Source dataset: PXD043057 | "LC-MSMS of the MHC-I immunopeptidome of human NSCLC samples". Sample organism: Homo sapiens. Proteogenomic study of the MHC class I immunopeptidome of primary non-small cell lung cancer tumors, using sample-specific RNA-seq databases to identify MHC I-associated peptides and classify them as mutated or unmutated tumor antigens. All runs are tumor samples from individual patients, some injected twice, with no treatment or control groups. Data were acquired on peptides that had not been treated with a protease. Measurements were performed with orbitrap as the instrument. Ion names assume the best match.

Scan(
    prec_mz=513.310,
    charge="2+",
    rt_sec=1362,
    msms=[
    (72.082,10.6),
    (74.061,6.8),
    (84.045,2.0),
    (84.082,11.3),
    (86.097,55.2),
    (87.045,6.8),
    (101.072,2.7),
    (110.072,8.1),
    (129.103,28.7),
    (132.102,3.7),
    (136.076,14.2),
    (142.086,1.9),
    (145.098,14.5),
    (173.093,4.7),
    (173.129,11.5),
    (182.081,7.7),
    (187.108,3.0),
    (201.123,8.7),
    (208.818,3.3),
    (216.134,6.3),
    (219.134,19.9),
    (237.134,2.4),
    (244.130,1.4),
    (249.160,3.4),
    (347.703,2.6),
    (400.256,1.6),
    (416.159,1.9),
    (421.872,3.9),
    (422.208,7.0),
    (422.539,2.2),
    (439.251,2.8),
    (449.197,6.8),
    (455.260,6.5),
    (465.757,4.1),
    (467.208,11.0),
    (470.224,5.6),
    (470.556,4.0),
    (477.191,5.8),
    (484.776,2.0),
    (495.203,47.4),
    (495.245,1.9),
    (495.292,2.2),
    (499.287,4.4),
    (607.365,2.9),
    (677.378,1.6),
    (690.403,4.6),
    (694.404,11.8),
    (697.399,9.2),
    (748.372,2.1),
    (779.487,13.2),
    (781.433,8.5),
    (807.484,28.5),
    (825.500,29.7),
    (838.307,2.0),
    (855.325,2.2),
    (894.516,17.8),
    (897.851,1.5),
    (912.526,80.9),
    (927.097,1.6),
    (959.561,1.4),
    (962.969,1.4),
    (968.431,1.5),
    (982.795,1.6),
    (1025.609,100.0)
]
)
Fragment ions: 132.102 = y1 +L; 219.134 = y2 +S; 455.260 = y4 +HV; 697.399 = y6 +NK; 825.500 = y7 +K; 912.526 = y8 +S; 201.123 = b2 +IS; 807.484 = b7; 894.516 = b8 +S; 690.403 = b6-H2O; 439.251 = b8-NH3++; 173.129 = a2; 779.487 = a7; 1025.609 = precursor; 187.108 = internal VS; 216.134 = internal SK; 237.134 = internal HV; 72.082 = imm. V; 84.082 = imm. K-NH3; 86.097 = imm. L/I; 110.072 = imm. H
Shortlist: {"ISKNKHVSL": "very high"}
Calculated monoisotopic mass: 1024.6029 Da
Cleavages seen: 6 of 8
Protein: DNA dC->dU-editing enzyme APOBEC-3G (APOBEC3G, Q9HC16)
Measured neutral mass: 1024.605 Da
Residues the ladder does not order: N4-K5, H6-V7